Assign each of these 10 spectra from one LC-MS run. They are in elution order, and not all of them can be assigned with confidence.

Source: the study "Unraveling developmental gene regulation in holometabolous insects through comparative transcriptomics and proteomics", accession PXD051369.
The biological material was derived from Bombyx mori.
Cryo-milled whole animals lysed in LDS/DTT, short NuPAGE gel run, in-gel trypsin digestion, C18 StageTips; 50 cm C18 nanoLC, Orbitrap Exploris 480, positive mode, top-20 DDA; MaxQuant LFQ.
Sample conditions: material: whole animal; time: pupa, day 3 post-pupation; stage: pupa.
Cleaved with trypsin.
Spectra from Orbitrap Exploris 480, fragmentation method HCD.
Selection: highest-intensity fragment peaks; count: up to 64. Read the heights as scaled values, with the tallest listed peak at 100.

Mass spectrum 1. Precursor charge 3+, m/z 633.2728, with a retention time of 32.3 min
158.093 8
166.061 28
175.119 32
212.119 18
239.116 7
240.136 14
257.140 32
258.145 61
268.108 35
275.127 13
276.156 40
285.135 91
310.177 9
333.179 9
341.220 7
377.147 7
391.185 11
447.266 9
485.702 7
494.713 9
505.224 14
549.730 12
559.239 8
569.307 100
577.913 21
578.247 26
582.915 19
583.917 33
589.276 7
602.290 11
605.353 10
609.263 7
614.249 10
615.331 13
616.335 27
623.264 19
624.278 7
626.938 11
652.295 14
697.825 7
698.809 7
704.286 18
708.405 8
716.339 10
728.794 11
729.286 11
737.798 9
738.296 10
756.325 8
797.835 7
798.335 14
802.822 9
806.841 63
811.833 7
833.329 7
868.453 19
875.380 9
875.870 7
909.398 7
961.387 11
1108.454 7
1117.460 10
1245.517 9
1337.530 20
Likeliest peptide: FHTDRSEDEQFNDEK at M+1
Estimated confidence: 99%
Alternative assignments: none close
Mods: none
Chemical formula: C79H113N23O32
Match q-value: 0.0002
What each peak is:
y2 276.156
y3 391.185
y4 505.224
y5 652.295
y7 909.398
y11^2 698.809
y12^2 756.325
y13^2 806.841
y14^2 875.380
y14^3 583.917
b2 285.135
b8^2 494.713
b9 1117.460
b9^2 559.239
b10 1245.517
b10^2 623.264
y2-H2O 258.145
y13-H2O^2 797.835
y13-NH3^2 798.335
b8-H2O^2 485.702
b10-H2O^2 614.249
b13-NH3^2 802.822
a2 257.140
precursor-H2O^3 626.938
HT internal 239.116
FND internal 377.147

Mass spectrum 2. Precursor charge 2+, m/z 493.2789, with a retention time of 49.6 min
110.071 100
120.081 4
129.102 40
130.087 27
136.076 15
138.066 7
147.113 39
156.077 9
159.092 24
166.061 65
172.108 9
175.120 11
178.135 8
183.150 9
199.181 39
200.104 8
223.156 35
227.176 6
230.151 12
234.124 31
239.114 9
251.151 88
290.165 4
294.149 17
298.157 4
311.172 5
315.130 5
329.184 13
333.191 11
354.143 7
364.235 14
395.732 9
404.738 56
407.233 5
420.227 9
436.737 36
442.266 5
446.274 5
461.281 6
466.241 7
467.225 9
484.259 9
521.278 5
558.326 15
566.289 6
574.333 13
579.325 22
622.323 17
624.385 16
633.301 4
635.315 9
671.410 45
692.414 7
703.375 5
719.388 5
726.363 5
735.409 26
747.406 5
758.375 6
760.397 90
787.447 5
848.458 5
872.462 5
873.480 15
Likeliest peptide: IHLTNLM[+15.9949]K
Estimated confidence: 99%
Alternative assignments: none close
Mods: oxidation on M7
Chemical formula: C43H76N12O12S
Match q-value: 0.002
What each peak is:
y1 147.113
y2 294.149
y3 407.233
y4 521.278
y5 622.323
y6 735.409
y7 872.462
y7^2 436.737
b2 251.151
b3 364.235
b5 579.325
b5^2 290.165
b6 692.414
b7^2 420.227
y1-H2O 129.102
y1-NH3 130.087
y2-CH4SO 230.151
y5-CH4SO 558.326
y6-CH4SO 671.410
y7-CH4SO^2 404.738
a2 223.156
precursor-CH4SO^2 461.281
LTN-H2O internal 311.172
LTN internal 329.184
LTNL internal 442.266
HLTN internal 466.241
imm. H 110.071

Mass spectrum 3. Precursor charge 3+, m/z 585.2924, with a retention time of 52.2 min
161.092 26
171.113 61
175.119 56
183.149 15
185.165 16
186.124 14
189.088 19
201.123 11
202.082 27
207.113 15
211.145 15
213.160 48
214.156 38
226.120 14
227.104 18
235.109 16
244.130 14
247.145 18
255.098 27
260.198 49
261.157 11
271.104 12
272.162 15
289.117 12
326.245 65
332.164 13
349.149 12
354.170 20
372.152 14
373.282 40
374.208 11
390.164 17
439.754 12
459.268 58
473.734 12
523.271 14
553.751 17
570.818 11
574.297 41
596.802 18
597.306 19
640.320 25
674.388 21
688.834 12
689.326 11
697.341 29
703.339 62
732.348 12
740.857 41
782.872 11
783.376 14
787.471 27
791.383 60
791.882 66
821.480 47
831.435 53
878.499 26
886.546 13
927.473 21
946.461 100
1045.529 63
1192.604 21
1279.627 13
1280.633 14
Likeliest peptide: GITSNSFVDKEDANVR at M+2
Estimated confidence: 99%
Alternative assignments: none close
Mods: none
Chemical formula: C73H118N22O28
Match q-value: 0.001
What each peak is:
y1 175.119
y4 459.268
y5 574.297
y6 703.339
y7 831.435
y8 946.461
y8^2 473.734
y9 1045.529
y9^2 523.271
y10 1192.604
y10^2 596.802
y11 1279.627
y11^2 640.320
y12^2 697.341
y13^2 740.857
y14^2 791.383
b2 171.113
b3 272.162
y12-NH3^2 688.834
y13-NH3^2 732.348
y14-NH3^2 782.872
b7-H2O 689.326
TS-CO internal 161.092
TS internal 189.088
SN internal 202.082
SF-CO internal 207.113
SF internal 235.109
DK internal 244.130
FV internal 247.145
SNS-H2O internal 271.104
SNS internal 289.117
NSF internal 349.149
TSNS internal 390.164
y10^2 iso1 597.306
y14-NH3^2 iso1 783.376
y14^2 iso1 791.882
y11 iso1 1280.633

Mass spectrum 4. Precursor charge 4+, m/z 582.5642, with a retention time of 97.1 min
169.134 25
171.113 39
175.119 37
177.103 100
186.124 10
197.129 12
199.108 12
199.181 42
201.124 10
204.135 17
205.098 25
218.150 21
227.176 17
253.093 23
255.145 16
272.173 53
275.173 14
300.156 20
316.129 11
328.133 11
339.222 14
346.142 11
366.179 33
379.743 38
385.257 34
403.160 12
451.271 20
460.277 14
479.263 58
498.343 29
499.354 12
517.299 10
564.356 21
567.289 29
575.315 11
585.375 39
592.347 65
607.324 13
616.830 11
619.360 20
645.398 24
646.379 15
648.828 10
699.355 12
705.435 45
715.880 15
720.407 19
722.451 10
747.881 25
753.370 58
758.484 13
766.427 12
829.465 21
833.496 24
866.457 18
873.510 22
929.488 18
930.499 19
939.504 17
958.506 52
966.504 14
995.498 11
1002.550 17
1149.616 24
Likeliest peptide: LLDHILQPTM[+15.9949]FEDIK[+57.0215]EIAK
Estimated confidence: 50%
Alternative assignments: LLDHILQPTM[+15.9949]FEDIKEIAK[+57.0215] 20%
Localization is not certain.
What each peak is, taking the likeliest candidate:
y2 218.150
y4 460.277
y5 645.398
y6 758.484
y6^2 379.743
y7 873.510
y8 1002.550
y9 1149.616
y9^2 575.315
y10^2 648.828
y11^2 699.355
y12^2 747.881
b2 227.176
b4 479.263
b5 592.347
b6 705.435
b7 833.496
y2-NH3 201.124
y10-CH4SO^2 616.830
y12-CH4SO^2 715.880
a2 199.181
a4 451.271
a5 564.356
PTM[+15.9949]-H2O internal 328.133
PTM[+15.9949] internal 346.142
LDH internal 366.179

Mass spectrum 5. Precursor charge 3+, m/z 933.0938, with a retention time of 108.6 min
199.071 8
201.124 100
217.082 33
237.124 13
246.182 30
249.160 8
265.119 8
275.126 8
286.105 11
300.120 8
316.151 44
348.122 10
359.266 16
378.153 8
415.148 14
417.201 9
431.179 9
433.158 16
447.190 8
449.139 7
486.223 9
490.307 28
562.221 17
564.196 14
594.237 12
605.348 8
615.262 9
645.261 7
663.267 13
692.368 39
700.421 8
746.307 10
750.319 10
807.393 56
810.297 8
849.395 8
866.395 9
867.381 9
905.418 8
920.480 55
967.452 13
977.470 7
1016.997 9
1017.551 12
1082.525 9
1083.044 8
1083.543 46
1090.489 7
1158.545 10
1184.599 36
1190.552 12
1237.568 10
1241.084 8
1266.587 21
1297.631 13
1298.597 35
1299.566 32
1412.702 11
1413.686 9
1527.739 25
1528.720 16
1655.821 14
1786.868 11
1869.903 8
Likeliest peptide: TVDTSEMVM[+15.9949]MKDDLTYLDSDMLVK at M+1
Estimated confidence: 85%
Alternative assignments: TVDTSEMVMM[+15.9949]KDDLTYLDSDMLVK at M+1 15%
Localization is not certain.
Mods: oxidation on M9
Chemical formula: C117H194N26O44S4
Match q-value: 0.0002
What each peak is, taking the likeliest candidate:
y2 246.182
y3 359.266
y4 490.307
y6 692.368
y7 807.393
y8 920.480
y9 1083.543
y10 1184.599
y12 1412.702
y13 1527.739
y14 1655.821
y15 1786.868
y16^2 967.452
y17^2 1016.997
y18^2 1082.525
y20^2 1190.552
y21^2 1241.084
y22^2 1298.597
b2 201.124
b3 316.151
b4 417.201
b13^2 750.319
y16-CH4SO 1869.903
y20-CH4SO^2 1158.545
y22-CH4SO^2 1266.587
b5-H2O 486.223
b6-H2O 615.262
b7-H2O 746.307
DT-H2O internal 199.071
DT internal 217.082
TY-CO internal 237.124
TY internal 265.119
SEM internal 348.122
MVM[+15.9949] internal 378.153
LDSD internal 431.179
DTSE internal 433.158
SEMV internal 447.190
DSDM internal 449.139

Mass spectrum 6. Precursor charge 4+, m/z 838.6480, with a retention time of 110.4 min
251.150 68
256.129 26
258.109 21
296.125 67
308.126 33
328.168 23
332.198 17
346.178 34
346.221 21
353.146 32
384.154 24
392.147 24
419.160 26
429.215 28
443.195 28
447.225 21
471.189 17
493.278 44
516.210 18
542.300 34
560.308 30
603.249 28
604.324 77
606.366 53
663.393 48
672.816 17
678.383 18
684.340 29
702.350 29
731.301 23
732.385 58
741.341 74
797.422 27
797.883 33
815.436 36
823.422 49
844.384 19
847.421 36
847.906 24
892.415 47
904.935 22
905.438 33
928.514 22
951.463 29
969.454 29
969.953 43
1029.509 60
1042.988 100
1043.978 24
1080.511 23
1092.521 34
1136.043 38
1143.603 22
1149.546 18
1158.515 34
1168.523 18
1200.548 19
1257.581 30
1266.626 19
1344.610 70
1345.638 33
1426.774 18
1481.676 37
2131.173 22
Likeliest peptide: HLLELGC[+57.0215]QESVFEDVLHSVEHC[+57.0215]GAPFQGR at M+1
Estimated confidence: 99%
Alternative assignments: none close
Mods: carbamidomethylation on C7 and carbamidomethylation on C22
Chemical formula: C145H220N42O46S2
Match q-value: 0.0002
What each peak is:
y5 604.324
y7 732.385
y8 892.415
y10 1158.515
y11 1257.581
y12 1344.610
y12^2 672.816
y13 1481.676
y13^2 741.341
y14^2 797.883
y15^2 847.421
y16^2 904.935
y17^2 969.454
y18^2 1042.988
y19^2 1092.521
y20^2 1136.043
y21^2 1200.548
b2 251.150
b4 493.278
b5 606.366
b6 663.393
b6^2 332.198
b7 823.422
b8 951.463
b9 1080.511
b11 1266.626
b3-H2O 346.221
b10-H2O 1149.546
QE internal 258.109
FED internal 392.147
y16^2 iso1 905.438
y17^2 iso1 969.953

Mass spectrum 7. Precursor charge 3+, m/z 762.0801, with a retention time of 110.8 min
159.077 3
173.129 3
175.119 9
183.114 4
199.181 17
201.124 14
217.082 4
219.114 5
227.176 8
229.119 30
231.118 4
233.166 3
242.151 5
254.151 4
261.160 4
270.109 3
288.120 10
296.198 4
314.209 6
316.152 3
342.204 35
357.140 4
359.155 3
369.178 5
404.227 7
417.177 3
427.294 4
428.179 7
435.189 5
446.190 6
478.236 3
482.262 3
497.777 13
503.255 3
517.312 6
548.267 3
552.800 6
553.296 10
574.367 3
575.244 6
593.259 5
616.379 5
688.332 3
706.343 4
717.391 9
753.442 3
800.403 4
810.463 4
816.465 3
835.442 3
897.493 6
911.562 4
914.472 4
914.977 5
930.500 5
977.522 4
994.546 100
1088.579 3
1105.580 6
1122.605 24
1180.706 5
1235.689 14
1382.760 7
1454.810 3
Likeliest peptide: LDLISASEAFLQPSGHVISAAR at M+2
Estimated confidence: 99%
Alternative assignments: none close
Mods: none
Chemical formula: C101H164N28O32
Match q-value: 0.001
What each peak is:
y1 175.119
y4 404.227
y5 517.312
y6 616.379
y7 753.442
y8 810.463
y9 897.493
y10 994.546
y10^2 497.777
y11 1122.605
y12 1235.689
y13 1382.760
y16^2 835.442
y18^2 914.472
b2 229.119
b3 342.204
y10-NH3 977.522
y11-NH3 1105.580
y11-H2O^2 552.800
y11-NH3^2 553.296
a2 201.124
a3 314.209
SA internal 159.077
LI-CO internal 199.181
SE internal 217.082
AF internal 219.114
LI internal 227.176
FL-CO internal 233.166
LQ internal 242.151
FL internal 261.160
ASE-H2O internal 270.109
ASE internal 288.120
ASEA internal 359.155
SEAF internal 435.189
y18^2 iso1 914.977

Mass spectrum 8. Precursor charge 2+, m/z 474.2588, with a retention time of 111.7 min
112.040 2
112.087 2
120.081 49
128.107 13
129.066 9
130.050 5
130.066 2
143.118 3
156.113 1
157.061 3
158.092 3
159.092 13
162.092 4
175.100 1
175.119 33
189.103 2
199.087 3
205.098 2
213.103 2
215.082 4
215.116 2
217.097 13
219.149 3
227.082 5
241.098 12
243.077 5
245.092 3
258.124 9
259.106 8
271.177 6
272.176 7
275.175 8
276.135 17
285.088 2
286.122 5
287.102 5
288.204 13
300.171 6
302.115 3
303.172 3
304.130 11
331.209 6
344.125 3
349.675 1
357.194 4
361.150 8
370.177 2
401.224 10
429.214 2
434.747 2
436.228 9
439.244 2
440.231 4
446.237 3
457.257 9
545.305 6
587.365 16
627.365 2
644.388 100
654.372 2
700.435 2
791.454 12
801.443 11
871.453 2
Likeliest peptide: [+42.0106]-NFGIWLR
Estimated confidence: 85%
Alternative assignments: none close
Mods: acetylation on the N-terminus
Chemical formula: C46H66N12O10
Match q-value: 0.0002
What each peak is:
y1 175.119
y2 288.204
y4 587.365
y5 644.388
y6 791.454
b1 157.061
b2 304.130
b3 361.150
y1-NH3 158.092
y2-NH3 271.177
y3-NH3 457.257
y5-NH3 627.365
b2-H2O 286.122
b2-NH3 287.102
b3-NH3 344.125
a1 129.066
a2 276.135
FG internal 205.098
IW-CO internal 272.176
IW internal 300.171
GIW internal 357.194
imm. R-NH3 112.087
imm. F 120.081
imm. W 159.092

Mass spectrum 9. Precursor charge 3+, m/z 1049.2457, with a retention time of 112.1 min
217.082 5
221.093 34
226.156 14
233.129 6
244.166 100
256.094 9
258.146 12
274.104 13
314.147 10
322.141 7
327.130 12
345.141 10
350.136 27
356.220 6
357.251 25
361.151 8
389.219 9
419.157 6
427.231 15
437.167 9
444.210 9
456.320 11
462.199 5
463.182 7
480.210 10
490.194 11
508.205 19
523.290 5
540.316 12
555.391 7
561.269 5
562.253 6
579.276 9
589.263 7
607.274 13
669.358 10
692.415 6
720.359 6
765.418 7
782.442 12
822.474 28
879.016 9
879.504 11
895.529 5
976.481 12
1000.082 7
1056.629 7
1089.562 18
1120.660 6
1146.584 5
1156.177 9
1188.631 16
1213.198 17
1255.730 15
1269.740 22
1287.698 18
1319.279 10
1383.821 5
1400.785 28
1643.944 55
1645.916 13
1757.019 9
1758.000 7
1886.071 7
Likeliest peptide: YGESAVLNAQLIEIPYKGDQSSLIVVLPK at M+1
Estimated confidence: 99%
Alternative assignments: none close
Mods: none
Chemical formula: C144H234N34O44
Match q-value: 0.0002
What each peak is:
y2 244.166
y3 357.251
y4 456.320
y5 555.391
y12 1255.730
y13 1383.821
y13^2 692.415
y15 1643.944
y15^2 822.474
y16 1757.019
y16^2 879.016
y17 1886.071
y18^2 1000.082
y19^2 1056.629
y20^2 1120.660
y21^2 1156.177
y22^2 1213.198
y23^2 1269.740
y24^2 1319.279
b2 221.093
b3 350.136
b4 437.167
b5 508.205
b6 607.274
b7 720.359
b11 1146.584
y2-H2O 226.156
b4-H2O 419.157
b5-H2O 490.194
b6-H2O 589.263
a3 322.141
a5 480.210
a6 579.276
ES internal 217.082
GES-H2O internal 256.094
SAV internal 258.146
GES internal 274.104
NAQ internal 314.147
GESA internal 345.141
LIE internal 356.220
PYK internal 389.219
LNAQ internal 427.231
PYKGD internal 561.269

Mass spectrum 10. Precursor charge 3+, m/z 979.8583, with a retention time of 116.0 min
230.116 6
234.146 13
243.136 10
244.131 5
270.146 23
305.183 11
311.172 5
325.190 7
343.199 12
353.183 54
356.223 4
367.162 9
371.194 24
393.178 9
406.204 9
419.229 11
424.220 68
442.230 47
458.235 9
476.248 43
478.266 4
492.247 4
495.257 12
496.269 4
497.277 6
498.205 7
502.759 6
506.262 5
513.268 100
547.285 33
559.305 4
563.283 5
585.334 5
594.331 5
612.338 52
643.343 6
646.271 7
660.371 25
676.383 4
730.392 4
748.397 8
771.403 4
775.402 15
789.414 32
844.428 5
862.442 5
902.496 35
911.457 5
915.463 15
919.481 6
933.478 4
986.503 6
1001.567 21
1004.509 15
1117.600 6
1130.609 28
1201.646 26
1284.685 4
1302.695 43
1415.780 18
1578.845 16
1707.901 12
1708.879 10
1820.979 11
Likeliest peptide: [+42.0106]-VGATAAVYSAAILEYLTAEVLELAGNASK
Estimated confidence: 90%
Alternative assignments: none close
Mods: acetylation on the N-terminus
Chemical formula: C132H213N31O44
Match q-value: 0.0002
What each peak is:
y2 234.146
y3 305.183
y4 419.229
y5 476.248
y6 547.285
y7 660.371
y8 789.414
y9 902.496
y10 1001.567
y11 1130.609
y12 1201.646
y13 1302.695
y14 1415.780
y15 1578.845
y16 1707.901
y17 1820.979
b3 270.146
b4 371.194
b5 442.230
b6 513.268
b7 612.338
b8 775.402
b9 862.442
b10 933.478
b11 1004.509
b12 1117.600
y5-H2O 458.235
y5-NH3^2 230.116
y7-NH3 643.343
y8-H2O 771.403
y13-H2O 1284.685
b4-H2O 353.183
b5-H2O 424.220
b6-H2O 495.257
b7-H2O 594.331
b9-H2O 844.428
b10-H2O 915.463
b11-H2O 986.503
a4 343.199
LE internal 243.136
ATA internal 244.131
YSAA internal 393.178